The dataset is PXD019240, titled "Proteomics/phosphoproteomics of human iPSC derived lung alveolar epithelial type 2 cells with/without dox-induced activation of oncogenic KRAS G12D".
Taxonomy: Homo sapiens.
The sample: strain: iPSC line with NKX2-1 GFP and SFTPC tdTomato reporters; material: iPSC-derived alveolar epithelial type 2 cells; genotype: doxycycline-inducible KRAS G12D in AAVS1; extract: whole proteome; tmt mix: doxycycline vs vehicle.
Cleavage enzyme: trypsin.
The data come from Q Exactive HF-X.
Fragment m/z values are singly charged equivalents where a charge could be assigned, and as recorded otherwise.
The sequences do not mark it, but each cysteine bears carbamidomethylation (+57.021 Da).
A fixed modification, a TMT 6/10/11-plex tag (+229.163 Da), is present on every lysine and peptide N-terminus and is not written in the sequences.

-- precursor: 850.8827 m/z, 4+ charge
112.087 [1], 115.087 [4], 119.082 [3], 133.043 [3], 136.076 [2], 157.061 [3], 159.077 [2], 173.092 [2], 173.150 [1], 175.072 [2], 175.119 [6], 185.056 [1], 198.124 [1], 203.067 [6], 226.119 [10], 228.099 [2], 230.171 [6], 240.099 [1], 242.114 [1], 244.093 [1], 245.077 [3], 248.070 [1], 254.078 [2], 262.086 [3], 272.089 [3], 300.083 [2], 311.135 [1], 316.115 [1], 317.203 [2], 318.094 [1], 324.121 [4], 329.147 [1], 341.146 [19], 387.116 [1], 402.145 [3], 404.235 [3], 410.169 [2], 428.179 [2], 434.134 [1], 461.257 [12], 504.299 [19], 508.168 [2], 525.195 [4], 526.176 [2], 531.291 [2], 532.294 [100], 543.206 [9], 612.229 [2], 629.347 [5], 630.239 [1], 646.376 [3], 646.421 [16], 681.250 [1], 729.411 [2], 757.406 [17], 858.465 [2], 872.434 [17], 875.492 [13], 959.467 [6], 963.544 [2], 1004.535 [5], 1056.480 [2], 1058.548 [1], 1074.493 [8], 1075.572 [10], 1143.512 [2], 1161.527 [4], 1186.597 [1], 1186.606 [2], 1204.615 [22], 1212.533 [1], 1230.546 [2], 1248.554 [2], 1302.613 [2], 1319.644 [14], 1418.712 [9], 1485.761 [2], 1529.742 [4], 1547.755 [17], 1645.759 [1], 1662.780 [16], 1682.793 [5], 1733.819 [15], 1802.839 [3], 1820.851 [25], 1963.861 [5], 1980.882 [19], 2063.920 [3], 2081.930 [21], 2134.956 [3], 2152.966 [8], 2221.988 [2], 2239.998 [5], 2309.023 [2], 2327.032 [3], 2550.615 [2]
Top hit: SSGAPQDSDSSATCSADEVDEAEGGDKNR [99%]
Error: +0.2 ppm
Matched intensity: 90%
Bond coverage: 25 of 28
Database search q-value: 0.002
Source protein: Nuclear receptor corepressor 2 (NCOR2, Q9Y618)
Species: Homo sapiens
Peaks accounted for: y1 (175.119), y3 (646.421), y6 (875.492), y7 (1004.535), y8 (1075.572), y9 (1204.615), y10 (1319.644), y11 (1418.712), y12 (1547.755), y13 (1662.780), y14 (1733.819), y15 (1820.851), y16 (1980.882), y17 (2081.930), y18 (2152.966), y19 (2239.998), y20 (2327.032), b1 (317.203), b2 (404.235), b3 (461.257), b4 (532.294), b5 (629.347), b6 (757.406), b7 (872.434), b8 (959.467), b9 (1074.493), b10 (1161.527), b11 (1248.554), y6-17 (858.465), y8-17 (1058.548), y9-18 (1186.597), y10-17 (1302.613), y12-18 (1529.742), y13-17 (1645.759), y15-18 (1802.839), y16-17 (1963.861), y17-18 (2063.920), y18-18 (2134.956), y19-18 (2221.988), y20-18 (2309.023), y21-18^2 (1212.533), b9-18 (1056.480), b10-18 (1143.512), b11-18 (1230.546), a4 (504.299), a6 (729.411), int(SS-18) (157.061), int(SA) (159.077), int(AT) (173.092), int(SS) (175.072), int(DS-18) (185.056), int(PQ-28) (198.124), int(DS) (203.067), int(PQ) (226.119), int(QD) (244.093), int(DE) (245.077), int(CS) (248.070), int(TC) (262.086), int(DSD-18) (300.083), int(ADE) (316.115), int(DSD) (318.094), int(PQD) (341.146), int(PQDS) (428.179), int(CSAD) (434.134), int(PQDSD) (543.206), int(PQDSDS) (630.239), Imm-R-17 (112.087), Imm-C(cam) (133.043), tag ion (230.171)